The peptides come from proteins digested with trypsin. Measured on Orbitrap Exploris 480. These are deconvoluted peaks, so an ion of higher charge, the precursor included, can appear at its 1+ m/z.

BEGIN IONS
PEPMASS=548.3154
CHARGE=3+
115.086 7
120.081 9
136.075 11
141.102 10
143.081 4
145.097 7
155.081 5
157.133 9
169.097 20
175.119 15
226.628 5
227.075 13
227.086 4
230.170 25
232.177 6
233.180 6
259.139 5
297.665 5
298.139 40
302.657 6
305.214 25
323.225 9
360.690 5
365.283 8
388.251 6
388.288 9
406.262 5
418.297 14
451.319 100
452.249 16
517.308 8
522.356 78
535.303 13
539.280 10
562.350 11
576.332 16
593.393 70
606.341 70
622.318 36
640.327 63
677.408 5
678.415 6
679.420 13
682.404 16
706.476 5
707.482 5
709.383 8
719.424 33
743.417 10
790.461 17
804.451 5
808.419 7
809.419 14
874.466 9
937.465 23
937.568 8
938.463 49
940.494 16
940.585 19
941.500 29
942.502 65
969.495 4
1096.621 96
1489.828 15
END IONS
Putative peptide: [+304.2071]-M[+15.9949]STPAEIAAK[+304.2071]
How sure: near certain, 99%
Close rivals: none in contention
Modified residues: a TMTpro tag on the N-terminus, oxidation on M1 and a TMTpro tag on K10; Elemental formula: C59[13C]14H125N13[15N]4O22S; Theoretical neutral mass: 1641.9257 Da; Error: -0.8 ppm; Backbone bonds with an ion: 8 of 9; Stretches of unproven order: P4-A5
Labelled peaks: {"y1": 451.319, "y2": 522.356, "y3": 593.393, "y4": 706.476, "b1": 452.249, "b2": 539.280, "b3": 640.327, "b5": 808.419, "b6": 937.465, "b3-CH4SO": 576.332, "b3-H2O": 622.318, "int PAE": 298.139, "intact tag": 305.214}